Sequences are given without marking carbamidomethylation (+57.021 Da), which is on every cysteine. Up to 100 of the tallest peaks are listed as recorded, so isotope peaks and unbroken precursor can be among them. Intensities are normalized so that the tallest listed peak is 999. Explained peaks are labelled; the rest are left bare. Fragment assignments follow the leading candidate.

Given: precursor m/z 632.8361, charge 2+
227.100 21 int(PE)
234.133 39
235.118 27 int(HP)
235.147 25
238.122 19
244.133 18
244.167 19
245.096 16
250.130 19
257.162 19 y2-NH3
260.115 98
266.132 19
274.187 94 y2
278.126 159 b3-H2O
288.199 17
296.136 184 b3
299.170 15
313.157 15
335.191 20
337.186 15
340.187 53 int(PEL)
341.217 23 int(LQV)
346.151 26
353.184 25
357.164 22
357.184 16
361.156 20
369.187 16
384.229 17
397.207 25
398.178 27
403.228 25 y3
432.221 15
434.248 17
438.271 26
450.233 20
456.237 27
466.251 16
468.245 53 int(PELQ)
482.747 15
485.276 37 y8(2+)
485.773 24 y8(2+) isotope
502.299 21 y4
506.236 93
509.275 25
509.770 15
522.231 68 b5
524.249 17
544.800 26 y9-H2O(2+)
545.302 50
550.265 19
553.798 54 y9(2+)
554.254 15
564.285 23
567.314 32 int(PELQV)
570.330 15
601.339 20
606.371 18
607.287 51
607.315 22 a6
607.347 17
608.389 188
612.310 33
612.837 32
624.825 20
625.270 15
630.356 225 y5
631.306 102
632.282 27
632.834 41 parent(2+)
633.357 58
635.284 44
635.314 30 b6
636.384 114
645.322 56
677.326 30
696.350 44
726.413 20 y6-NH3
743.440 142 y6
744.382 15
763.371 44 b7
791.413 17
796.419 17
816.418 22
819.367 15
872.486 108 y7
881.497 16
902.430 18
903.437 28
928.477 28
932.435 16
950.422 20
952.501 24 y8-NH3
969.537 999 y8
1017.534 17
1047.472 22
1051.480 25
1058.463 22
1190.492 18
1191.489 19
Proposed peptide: ASHPELQVEVR
Match probability: 0.99
Error: +0.4 ppm | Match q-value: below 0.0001 | Neutral mass: 1263.658 Da | Residues the ladder does not order: A1-S2, V10-R11

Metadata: Source species: Arabidopsis thaliana. Experimental condition: extract: IgG bead affinity purification, in-gel tryptic digest. Proteins were digested with trypsin. Instrument used: maXis.